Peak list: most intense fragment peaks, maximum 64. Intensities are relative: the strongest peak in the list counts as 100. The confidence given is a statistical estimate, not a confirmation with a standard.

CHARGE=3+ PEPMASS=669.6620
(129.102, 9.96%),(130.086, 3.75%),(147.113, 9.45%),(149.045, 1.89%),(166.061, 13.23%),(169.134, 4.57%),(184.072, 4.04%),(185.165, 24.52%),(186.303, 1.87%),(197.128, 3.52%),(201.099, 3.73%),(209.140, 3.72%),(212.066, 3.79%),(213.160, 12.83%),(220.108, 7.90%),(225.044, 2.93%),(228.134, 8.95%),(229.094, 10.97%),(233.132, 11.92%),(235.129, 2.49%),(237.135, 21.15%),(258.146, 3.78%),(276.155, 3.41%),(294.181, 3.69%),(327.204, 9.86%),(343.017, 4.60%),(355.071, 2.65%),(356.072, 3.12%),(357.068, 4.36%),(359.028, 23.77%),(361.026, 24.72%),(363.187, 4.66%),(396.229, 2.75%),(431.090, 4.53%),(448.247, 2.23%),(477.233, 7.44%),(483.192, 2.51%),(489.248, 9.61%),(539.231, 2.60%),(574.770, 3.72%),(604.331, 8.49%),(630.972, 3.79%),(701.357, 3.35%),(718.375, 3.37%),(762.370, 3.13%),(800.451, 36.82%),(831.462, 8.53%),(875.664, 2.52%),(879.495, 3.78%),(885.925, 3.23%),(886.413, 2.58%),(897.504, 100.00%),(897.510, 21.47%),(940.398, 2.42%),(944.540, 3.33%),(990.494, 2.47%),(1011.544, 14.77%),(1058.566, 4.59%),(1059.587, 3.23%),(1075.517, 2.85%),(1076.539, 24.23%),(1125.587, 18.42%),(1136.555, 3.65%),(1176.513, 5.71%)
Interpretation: VHNDMNHTNLIQINSEK
ID confidence: 99%
Share of listed intensity explained: 16% | Cleavages seen: 8 of 16 | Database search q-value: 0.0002 | Precursor neutral mass: 2005.964 Da | Order not fixed by the main ion series: V1-H2, N3-N9, Q12-I13
Peak identities: y1-H2O 129.102, y1-NH3 130.086, y1 147.113, a2 209.140, b2 237.135, y2-H2O 258.146, y2 276.155, y3 363.187, y4 477.233, y6-NH3 701.357, y6 718.375, y7 831.462, y15++ 885.925, y8 944.540, b10 1176.513

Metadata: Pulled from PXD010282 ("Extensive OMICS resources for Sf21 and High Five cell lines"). Species listed for the study: Spodoptera frugiperda and Trichoplusia ni. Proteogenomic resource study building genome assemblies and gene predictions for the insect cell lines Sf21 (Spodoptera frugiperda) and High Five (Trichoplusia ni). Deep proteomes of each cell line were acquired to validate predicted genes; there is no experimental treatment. Sample details: strain: High Five; material: cells; extract: tryptic peptides, high pH reversed-phase prefractionated; method: MaxQuant Andromeda peak list, HCD FTMS. Cleavage enzyme: trypsin. These are deconvoluted peaks, so an ion of higher charge, the precursor included, can appear at its 1+ m/z.